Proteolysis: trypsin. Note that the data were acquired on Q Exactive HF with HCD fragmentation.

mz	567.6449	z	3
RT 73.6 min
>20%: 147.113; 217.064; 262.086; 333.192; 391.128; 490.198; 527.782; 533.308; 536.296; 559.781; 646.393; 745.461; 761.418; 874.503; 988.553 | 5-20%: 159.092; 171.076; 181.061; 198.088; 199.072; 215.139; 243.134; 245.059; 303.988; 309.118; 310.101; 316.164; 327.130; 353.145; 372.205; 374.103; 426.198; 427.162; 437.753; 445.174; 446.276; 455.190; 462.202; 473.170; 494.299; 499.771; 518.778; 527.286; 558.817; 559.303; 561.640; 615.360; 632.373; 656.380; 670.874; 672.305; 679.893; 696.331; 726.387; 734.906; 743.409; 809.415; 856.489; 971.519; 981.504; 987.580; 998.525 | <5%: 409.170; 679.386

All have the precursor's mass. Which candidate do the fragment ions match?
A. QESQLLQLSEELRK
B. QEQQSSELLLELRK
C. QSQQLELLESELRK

It's C: QSQQLELLESELRK. The b and y ions that match come to 4 for A, 1 for B and 11 for C.

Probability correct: 99%
Matched peaks: y1 147.113, b2-H2O 198.088, b2-NH3 199.072, a3 316.164, b3-NH3 327.130, y6-H2O++ 372.205, y7++ 437.753, b4-NH3 455.190, y8++ 494.299, y9++ 558.817, parent-H2O+++ 561.640, y10++ 615.360, y5 632.373, y11-NH3++ 670.874, y11++ 679.386, y11++ isotope 679.893, b6-H2O 696.331, y12-NH3++ 734.906, y12++ 743.409, y6 761.418, b7-H2O 809.415, y7-H2O 856.489, y7 874.503, y8 987.580
Probably mixed in: M[Oxidation]NEVISLWK, charge 2, m/z 568.29; its peaks: b2 262.086, y2 333.192, b3 391.128, y3 446.276, b4 490.198, y4 533.308, y5 646.393, y6 745.461, y8 988.553